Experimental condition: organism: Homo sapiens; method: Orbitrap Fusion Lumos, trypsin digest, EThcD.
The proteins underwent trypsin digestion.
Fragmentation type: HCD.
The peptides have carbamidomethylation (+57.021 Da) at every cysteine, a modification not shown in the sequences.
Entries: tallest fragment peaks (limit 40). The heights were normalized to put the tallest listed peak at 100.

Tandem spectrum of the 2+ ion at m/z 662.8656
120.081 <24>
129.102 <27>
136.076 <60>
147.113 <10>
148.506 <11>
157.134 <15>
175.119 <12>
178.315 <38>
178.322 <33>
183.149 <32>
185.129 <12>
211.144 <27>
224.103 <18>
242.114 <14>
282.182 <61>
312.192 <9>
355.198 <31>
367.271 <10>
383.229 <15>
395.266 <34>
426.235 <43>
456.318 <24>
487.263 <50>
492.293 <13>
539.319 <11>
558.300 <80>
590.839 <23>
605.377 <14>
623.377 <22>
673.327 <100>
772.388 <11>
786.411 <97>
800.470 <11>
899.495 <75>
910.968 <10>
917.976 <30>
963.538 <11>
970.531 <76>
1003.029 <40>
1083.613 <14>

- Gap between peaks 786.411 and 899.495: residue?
  Here the gap is 113.084, a match for leucine or isoleucine (L/I) with its residue mass of 113.084.

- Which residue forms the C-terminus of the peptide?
  The residue is arginine (R).

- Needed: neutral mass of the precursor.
  1323.717 Da [(m/z − 1.00728) × 2].

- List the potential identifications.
  [Carbamyl]-TPLALLDAPASGR - high, 90%

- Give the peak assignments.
  175.119 = y1, 487.263 = y5, 558.300 = y6, 673.327 = y7, 786.411 = y8, 899.495 = y9, 970.531 = y10, 1083.613 = y11, 590.839 = y12++, 242.114 = b2, 355.198 = b3, 426.235 = b4, 539.319 = b5, 224.103 = b2-H2O, 157.134 = int. LA-CO, 183.149 = int. PL-CO, 185.129 = int. LA, 211.144 = int. PL, 282.182 = int. PLA, 395.266 = int. PLAL, 623.377 = int. PLALLD

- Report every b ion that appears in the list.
  b2, b3, b4 and b5.

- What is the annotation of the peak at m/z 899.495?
  m/z 899.495 = y9; the last 9 residues (LLDAPASGR), charge 1+.